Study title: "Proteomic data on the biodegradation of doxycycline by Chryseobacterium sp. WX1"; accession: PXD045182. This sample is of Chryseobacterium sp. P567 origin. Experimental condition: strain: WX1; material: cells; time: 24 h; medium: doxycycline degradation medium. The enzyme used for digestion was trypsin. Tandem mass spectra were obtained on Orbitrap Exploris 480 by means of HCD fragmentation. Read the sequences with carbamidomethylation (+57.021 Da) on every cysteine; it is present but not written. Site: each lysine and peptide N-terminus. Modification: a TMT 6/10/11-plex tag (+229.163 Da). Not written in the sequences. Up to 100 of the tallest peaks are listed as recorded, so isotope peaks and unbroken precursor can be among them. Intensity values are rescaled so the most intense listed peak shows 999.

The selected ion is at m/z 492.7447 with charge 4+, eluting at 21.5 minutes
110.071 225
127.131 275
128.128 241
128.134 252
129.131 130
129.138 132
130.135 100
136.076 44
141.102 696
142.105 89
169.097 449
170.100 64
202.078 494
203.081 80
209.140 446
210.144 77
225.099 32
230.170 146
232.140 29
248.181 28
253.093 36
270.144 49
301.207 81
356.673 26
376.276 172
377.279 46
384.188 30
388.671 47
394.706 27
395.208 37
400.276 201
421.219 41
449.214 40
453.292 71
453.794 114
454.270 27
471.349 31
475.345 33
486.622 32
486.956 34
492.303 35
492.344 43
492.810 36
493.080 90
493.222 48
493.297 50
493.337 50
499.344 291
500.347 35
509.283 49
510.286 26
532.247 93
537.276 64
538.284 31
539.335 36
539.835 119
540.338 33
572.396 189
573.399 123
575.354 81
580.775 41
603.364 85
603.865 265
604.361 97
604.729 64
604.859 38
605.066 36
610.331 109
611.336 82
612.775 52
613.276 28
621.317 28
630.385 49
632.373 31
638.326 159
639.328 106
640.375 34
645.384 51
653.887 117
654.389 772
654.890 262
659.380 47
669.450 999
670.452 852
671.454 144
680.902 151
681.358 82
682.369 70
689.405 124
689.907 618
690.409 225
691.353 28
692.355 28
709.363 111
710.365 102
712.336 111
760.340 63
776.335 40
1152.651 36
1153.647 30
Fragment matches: immonium H = 110.071, reporter ion = 127.131, reporter ion = 128.128, reporter ion = 128.134, reporter ion = 129.131, reporter ion = 129.138, reporter ion = 130.135, cleaved tag = 230.170, y(2) = 232.140, b(1) = 301.207, y(8)-CH4SO²⁺ = 356.673, y(8)²⁺ = 388.671, b(2) = 400.276, a(3) = 471.349, b(3) = 499.344, b(3)+i = 500.347, y(6) = 532.247, y(12)-CH4SO²⁺ = 580.775, y(12)²⁺ = 612.775, y(12)²⁺+i = 613.276, b(4) = 630.385, y(8)-CH4SO = 712.336, y(8) = 776.335
Proposed peptide: AVVMNPVDHPM[+15.9949]GGGEGR (0.90)
Precursor mass error: -3.0 ppm; Share of listed intensity explained: 20%; Neutral mass: 1966.950 Da